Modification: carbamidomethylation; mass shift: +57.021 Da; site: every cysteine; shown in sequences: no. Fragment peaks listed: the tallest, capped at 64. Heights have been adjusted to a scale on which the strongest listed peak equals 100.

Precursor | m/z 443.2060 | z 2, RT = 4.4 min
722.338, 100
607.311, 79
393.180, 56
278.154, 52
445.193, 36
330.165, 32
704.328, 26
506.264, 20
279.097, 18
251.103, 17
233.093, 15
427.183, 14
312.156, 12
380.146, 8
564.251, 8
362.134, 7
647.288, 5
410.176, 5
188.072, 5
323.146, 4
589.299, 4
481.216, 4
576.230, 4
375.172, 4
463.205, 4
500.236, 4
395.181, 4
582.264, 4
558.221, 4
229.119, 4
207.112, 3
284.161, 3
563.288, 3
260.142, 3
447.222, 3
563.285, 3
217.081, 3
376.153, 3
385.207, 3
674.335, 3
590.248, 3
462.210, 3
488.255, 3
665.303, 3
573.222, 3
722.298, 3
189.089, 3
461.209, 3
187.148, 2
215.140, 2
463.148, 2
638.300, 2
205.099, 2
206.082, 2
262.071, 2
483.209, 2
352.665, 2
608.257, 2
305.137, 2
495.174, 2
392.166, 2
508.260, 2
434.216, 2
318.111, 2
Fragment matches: internal-TI = 215.140, internal-DT = 217.081, internal-ID = 229.119, a2 = 251.103, y2-H2O = 260.142, y2 = 278.154, b2 = 279.097, internal-DTI-H2O = 312.156, internal-DTI = 330.165, y6-H2O++ = 352.665, b3-H2O = 362.134, y3-H2O = 375.172, y3-NH3 = 376.153, b3 = 380.146, y3 = 393.180, internal-DTID = 445.193, internal-TIDM = 461.209, y4-H2O = 488.255, y4 = 506.264, y5-H2O = 589.299, b5-H2O = 590.248, y5 = 607.311, b5 = 608.257, y6-H2O = 704.328, y6 = 722.338
Leading candidate: YDTIDMK
Estimated probability: 0.99
Chemical formula: C38H60N8O14S | Matched intensity: 77% | Backbone bonds with an ion: 5 of 6 | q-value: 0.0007 | From protein: Beta-xylanase (Cthe_0912, A3DDW7) | Organism: Acetivibrio thermocellus

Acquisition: Sample: Acetivibrio thermocellus DSM 2360. Sample conditions: strain: DSM 2360; material: secretome; medium: MTC medium with cellobiose. The protease here was trypsin. Analysis was carried out on timsTOF HT.